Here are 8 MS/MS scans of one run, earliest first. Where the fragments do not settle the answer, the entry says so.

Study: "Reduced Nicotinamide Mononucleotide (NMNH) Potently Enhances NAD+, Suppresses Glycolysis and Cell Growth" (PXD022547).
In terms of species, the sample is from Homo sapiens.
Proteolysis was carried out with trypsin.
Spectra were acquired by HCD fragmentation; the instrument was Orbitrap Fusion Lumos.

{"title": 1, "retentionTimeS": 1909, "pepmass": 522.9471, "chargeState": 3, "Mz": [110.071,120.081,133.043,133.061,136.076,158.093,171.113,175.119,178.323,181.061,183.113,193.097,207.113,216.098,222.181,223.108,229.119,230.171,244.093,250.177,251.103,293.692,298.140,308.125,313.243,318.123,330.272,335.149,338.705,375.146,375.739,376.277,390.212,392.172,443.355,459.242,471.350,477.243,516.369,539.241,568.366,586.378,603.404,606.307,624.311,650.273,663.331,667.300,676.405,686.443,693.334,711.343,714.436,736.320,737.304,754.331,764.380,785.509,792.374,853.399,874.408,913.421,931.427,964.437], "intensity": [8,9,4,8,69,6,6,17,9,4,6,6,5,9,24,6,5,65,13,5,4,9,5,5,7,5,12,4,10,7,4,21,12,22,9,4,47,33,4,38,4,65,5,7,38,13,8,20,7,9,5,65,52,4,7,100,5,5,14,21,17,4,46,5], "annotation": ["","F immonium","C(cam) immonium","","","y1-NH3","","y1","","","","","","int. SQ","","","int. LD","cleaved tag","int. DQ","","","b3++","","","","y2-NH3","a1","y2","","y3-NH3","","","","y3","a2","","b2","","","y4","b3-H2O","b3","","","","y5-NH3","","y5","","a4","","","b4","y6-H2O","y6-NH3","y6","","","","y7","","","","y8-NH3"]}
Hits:
1. K[TMT6plex]LDQVSQFGC[Carbamidomethyl]R (prob. 98%)
Calculated mass: 1565.8187 Da
Bond coverage: 9 of 10
Species: Homo sapiens

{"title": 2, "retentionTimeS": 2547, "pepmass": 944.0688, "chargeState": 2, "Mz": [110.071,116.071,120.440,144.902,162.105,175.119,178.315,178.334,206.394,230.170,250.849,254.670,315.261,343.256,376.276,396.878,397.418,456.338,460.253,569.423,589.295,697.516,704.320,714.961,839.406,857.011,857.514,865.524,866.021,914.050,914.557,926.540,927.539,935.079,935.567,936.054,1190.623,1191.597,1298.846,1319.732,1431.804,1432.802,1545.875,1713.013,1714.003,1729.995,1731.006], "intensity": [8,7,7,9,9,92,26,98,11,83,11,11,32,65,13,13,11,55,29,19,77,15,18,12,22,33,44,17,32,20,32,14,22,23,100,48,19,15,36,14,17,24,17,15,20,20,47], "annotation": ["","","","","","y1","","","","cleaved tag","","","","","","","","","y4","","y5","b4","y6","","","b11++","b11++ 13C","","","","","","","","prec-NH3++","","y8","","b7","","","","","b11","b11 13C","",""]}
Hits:
1. LILK[TMT6plex]K[TMT6plex]EDELGDR (prob. 75%)

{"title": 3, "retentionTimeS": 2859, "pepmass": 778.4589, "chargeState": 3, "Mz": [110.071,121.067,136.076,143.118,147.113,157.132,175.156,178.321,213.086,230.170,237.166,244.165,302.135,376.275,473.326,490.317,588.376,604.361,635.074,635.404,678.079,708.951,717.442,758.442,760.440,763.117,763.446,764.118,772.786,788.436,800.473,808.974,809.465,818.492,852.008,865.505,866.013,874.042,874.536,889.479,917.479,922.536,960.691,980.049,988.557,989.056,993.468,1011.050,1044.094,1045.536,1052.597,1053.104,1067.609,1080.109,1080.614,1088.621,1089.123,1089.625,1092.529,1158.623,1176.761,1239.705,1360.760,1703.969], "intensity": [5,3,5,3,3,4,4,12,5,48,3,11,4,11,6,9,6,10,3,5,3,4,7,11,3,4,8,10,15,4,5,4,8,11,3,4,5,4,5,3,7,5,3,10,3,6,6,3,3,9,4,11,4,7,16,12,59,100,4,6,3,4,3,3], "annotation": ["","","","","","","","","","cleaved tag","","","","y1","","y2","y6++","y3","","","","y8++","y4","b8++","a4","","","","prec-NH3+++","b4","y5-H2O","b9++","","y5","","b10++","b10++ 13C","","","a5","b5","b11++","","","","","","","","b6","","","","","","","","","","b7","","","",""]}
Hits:
1. [TMT6plex]-TQEK[Lactyl]EQIK[TMT6plex]TLNNK[TMT6plex] (prob. 70%)

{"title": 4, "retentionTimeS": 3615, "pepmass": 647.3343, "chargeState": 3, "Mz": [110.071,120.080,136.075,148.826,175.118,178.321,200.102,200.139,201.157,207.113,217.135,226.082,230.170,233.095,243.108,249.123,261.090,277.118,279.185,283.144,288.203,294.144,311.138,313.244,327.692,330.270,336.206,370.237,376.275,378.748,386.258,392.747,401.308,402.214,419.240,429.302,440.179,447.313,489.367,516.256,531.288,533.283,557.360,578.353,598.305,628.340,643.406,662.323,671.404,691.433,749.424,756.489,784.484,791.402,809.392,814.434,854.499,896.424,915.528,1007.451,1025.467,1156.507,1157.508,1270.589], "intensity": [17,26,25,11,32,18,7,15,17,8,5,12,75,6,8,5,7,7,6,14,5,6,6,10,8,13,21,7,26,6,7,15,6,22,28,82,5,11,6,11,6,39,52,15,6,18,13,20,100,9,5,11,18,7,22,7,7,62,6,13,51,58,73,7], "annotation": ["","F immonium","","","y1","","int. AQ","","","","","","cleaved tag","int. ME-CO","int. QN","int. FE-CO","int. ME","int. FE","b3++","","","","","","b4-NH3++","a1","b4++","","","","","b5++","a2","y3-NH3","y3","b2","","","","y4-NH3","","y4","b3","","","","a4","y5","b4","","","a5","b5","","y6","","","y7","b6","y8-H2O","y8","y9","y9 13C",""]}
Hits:
1. K[TMT6plex]AQNIMESFENPFR (prob. 99%)
Calculated mass: 1938.9825 Da
Bond coverage: 11 of 13
Species: Homo sapiens

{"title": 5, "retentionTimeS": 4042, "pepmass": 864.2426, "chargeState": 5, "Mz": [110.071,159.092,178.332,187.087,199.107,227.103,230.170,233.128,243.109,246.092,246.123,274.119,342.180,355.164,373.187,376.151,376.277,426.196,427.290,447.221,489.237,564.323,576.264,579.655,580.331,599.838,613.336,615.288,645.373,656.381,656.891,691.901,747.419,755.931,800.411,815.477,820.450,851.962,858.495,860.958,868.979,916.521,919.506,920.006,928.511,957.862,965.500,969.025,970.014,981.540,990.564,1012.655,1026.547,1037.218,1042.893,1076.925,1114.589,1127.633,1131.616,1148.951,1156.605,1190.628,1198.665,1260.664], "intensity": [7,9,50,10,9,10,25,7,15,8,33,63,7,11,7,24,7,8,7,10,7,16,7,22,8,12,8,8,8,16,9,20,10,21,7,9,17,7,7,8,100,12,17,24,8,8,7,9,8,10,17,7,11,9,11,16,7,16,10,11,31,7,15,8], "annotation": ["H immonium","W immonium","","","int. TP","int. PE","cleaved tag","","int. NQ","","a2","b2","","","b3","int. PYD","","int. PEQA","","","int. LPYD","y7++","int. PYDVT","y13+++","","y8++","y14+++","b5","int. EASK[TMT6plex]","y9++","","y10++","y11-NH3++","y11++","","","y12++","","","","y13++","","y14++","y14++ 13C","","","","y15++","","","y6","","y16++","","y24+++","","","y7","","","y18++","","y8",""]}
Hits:
1. SWVNQMESQTGEASK[TMT6plex]LPYDVTPEQALAHEEVK[TMT6plex]TR (prob. 90%)
Calculated mass: 4316.1789 Da
Bond coverage: 16 of 33
Species: Homo sapiens

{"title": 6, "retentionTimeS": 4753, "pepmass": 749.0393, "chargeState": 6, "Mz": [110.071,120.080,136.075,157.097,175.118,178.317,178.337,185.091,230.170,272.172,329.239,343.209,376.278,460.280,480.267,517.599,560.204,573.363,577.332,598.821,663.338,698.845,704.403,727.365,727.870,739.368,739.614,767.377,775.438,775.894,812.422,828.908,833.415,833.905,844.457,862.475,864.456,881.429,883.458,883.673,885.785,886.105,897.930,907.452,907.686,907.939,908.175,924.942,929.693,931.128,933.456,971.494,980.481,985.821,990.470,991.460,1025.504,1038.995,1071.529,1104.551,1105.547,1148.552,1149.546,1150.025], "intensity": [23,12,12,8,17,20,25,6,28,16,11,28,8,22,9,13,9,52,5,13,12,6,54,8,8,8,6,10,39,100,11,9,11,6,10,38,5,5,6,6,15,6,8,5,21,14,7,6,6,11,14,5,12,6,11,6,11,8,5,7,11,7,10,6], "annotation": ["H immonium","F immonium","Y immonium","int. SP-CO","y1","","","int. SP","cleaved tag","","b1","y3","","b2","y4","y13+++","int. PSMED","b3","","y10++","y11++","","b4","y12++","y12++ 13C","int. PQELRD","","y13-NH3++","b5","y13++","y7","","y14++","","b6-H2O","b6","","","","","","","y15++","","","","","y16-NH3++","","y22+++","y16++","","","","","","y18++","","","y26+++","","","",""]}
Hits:
1. [TMT6plex]-VMLMASPSMEDLYHK[TMT6plex]SC[Carbamidomethyl]ALAEDPQELRDGFQHPAR at M+1 (prob. 99%)
Calculated mass: 4487.1900 Da
Bond coverage: 20 of 34
Species: Homo sapiens

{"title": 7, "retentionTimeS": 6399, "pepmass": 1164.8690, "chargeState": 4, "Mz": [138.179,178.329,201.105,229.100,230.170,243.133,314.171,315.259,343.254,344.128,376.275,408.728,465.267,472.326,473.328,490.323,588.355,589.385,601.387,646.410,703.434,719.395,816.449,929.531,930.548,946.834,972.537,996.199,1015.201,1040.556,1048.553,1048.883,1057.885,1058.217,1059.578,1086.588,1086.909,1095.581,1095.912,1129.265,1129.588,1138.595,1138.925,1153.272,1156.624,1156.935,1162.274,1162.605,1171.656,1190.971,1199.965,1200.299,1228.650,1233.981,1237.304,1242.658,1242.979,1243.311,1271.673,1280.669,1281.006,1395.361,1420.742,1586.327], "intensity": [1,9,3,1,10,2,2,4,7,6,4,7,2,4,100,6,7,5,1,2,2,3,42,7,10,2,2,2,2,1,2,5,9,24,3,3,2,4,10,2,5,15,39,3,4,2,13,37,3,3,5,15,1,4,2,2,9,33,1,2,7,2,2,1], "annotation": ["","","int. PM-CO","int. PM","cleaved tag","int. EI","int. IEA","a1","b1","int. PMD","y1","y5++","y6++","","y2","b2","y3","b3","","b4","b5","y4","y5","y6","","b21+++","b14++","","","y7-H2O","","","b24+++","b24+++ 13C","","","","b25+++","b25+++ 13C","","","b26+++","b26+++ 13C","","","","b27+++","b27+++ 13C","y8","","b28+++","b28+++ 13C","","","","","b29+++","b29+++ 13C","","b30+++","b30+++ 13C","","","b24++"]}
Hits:
1. [TMT6plex]-IFVGGLNPEATEEK[TMT6plex]IREYFGEFGEIEAIELPMDPK[TMT6plex] at M+1 (prob. 99%)
Calculated mass: 4654.4489 Da
Bond coverage: 18 of 34

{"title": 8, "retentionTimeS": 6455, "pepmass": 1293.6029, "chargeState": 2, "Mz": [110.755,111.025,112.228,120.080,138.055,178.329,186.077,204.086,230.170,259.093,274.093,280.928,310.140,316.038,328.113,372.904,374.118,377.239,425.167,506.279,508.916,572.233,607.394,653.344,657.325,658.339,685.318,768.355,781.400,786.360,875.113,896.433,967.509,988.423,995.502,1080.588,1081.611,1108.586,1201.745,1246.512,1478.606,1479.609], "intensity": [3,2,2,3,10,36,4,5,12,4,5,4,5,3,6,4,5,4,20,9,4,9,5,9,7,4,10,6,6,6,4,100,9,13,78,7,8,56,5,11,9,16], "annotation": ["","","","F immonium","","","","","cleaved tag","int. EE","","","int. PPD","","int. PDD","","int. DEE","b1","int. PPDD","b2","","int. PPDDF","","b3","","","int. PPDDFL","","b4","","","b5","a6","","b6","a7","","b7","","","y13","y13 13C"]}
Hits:
1. [TMT6plex]-FEFQDVIPPDDFLTSDEEVD (prob. 90%)
Calculated mass: 2585.1900 Da
Bond coverage: 7 of 19
Species: Homo sapiens